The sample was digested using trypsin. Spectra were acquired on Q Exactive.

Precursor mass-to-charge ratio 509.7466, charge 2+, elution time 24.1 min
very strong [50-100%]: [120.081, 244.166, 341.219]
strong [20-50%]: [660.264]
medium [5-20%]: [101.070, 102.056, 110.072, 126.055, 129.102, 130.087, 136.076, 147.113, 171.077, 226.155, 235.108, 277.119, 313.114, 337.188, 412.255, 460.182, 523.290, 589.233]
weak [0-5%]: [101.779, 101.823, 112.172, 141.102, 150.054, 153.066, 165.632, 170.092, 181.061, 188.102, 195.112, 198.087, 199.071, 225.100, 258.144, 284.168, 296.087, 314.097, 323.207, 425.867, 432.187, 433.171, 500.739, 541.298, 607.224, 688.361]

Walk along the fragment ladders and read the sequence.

With a charge of 2+, the precursor at m/z 509.7466 amounts to 1017.479 Da as a neutral molecule.

y ions: C-terminus first, starting mass water plus a proton (19.018):
y1 147.113: +128.095 = K
y2 244.166: +97.053 = P
y3 341.219: +97.053 = P
y4 412.255: +71.036 = A
y5 541.298: +129.043 = E
y6 688.361: +147.063 = F
From the last y ion to the whole peptide (MH+): 330.12 = an unread stretch

Combined: {330.12}FEAPPK. These steps give only the mass of each gap.

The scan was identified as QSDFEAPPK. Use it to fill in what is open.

QSD weighs 330.118, for the gap of 330.12.
Whole peptide: calculated 1017.477 Da, measured 1017.479.

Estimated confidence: 0.99
Labelled peaks:
m/z 341.219: y3
m/z 120.081: immonium F
m/z 244.166: y2
m/z 660.264: b6-H2O
m/z 589.233: b5-H2O
m/z 147.113: y1
m/z 129.102: y1-H2O
m/z 130.087: y1-NH3
m/z 412.255: y4
m/z 460.182: b4-H2O
m/z 101.070: a1
m/z 277.119: internal FE
m/z 226.155: y2-H2O
m/z 102.056: immonium E
m/z 313.114: b3-H2O
m/z 523.290: y5-H2O
m/z 541.298: y5
m/z 199.071: b2-NH3
m/z 500.739: parent-H2O++
m/z 314.097: b3-NH3
m/z 198.087: b2-H2O
m/z 688.361: y6
m/z 607.224: b5
m/z 195.112: internal PP
m/z 323.207: y3-H2O
m/z 188.102: a2